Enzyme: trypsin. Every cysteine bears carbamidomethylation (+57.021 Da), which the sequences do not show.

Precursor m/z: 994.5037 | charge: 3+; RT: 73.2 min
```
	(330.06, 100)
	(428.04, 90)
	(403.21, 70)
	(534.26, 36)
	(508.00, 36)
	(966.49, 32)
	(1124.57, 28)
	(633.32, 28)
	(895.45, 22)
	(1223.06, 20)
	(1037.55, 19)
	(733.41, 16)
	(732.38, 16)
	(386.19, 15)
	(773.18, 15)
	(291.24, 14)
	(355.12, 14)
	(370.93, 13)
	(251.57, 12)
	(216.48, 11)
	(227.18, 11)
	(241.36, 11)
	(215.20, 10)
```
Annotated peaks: 403.21 y(3) +PMR | 534.26 y(4) +M | 633.32 y(5) +V | 732.38 y(6) +V | 895.45 y(7) +Y | 966.49 y(8) +A | 1037.55 y(9) +A | 1124.57 y(10) +S | 227.18 b(2) +IL | 386.19 y(3)-NH3
Best candidate: ILLTDSVSSVQIEDAASQSAAYVVMPMR
How sure: probable
Elemental formula: C128H213N33O44S2 | Monoisotopic mass: 2980.4886 Da | Precursor mass error: +0.2 ppm | Matched intensity: 43% | Bonds covered: 9 of 27 | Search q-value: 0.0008